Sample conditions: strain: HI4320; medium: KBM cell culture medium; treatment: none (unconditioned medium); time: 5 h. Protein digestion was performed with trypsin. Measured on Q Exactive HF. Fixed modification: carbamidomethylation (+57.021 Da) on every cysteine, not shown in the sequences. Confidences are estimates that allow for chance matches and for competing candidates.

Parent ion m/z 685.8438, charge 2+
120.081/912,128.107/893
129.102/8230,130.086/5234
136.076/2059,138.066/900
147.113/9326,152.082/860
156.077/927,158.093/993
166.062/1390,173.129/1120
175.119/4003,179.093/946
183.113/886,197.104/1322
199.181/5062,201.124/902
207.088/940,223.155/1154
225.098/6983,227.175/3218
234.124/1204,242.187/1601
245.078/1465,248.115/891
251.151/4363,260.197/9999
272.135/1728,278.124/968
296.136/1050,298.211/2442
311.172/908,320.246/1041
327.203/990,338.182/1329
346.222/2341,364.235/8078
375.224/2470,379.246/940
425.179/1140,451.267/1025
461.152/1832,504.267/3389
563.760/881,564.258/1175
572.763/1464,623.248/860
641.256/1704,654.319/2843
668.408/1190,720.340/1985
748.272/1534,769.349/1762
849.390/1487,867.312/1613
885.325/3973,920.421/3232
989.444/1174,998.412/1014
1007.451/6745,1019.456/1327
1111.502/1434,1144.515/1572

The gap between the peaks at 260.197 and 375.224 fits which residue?
A gap of 115.027 fits aspartate (D), residue mass 115.027.

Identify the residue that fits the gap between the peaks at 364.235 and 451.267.
The residue matching the gap of 87.032 is serine (S), residue mass 87.032.

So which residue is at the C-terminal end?
Lysine [K].

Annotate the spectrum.
147.113 → y1 +K
260.197 → y2 +L
375.224 → y3 +D
504.267 → y4 +E
720.340 → y6 +TD
849.390 → y7 +E
920.421 → y8 +A
1007.451 → y9 +S
1144.515 → y10 +H
572.763 → y10^2+
227.175 → b2 +IL
364.235 → b3 +H
451.267 → b4 +S
129.102 → y1-H2O
130.086 → y1-NH3
242.187 → y2-H2O
989.444 → y9-H2O
563.760 → y10-H2O^2+
346.222 → b3-H2O
199.181 → a2
197.104 → HS-CO internal
207.088 → HS-H2O internal
223.155 → LH-CO internal
225.098 → HS internal
245.078 → DE internal
251.151 → LH internal
278.124 → HSA-H2O internal
296.136 → HSA internal
338.182 → LHS internal
425.179 → HSAE internal
461.152 → TDED internal
564.258 → y10-H2O^2+ isotope

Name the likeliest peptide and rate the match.
ILHSAETDEDLK
P(correct): 99%

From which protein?
Glutamate synthase [NADPH] large chain (gltB, B4EXM7, Proteus mirabilis), residues 405 to 416.

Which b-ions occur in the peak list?
b2, b3 and b4.

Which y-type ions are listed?
y1, y2, y3, y4, y6, y7, y8, y9 and y10.

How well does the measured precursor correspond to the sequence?
The m/z calculates to 685.8435, so the error is +0.4 ppm.